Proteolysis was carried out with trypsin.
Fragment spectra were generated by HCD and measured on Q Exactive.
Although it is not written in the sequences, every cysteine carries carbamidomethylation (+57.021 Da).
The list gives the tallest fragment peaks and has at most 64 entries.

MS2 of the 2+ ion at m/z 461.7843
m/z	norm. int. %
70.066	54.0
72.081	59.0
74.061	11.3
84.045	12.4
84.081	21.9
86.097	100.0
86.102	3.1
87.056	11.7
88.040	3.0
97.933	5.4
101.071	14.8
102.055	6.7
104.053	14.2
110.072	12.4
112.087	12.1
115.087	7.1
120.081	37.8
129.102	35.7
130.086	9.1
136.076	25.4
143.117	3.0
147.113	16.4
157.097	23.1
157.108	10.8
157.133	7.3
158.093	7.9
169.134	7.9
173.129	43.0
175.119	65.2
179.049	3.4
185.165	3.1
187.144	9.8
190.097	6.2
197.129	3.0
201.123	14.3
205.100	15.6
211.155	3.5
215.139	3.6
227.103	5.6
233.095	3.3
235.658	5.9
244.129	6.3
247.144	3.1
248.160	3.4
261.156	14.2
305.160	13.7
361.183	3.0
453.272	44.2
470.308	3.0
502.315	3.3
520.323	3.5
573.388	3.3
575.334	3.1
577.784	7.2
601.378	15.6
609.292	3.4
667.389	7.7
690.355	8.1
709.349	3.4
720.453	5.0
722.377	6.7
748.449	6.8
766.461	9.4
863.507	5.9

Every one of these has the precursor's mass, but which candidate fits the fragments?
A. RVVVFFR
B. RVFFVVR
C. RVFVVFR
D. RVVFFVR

Answer: C
Matches (b and y ions) = 5 for A, 5 for B, 7 for C and 5 for D.

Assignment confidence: almost certain, 99%
Annotation: y1 175.12 | immonium V 72.08 | p-NH3++ 453.27 | immonium F 120.08 | b5 601.38 | y2-NH3 305.16 | immonium R-NH3 112.09 | y1-H2O 157.11 | y6 766.46 | y1-NH3 158.09 | y5 667.39 | b6 748.45 | a6 720.45 | y4 520.32 | b4 502.32 | a5 573.39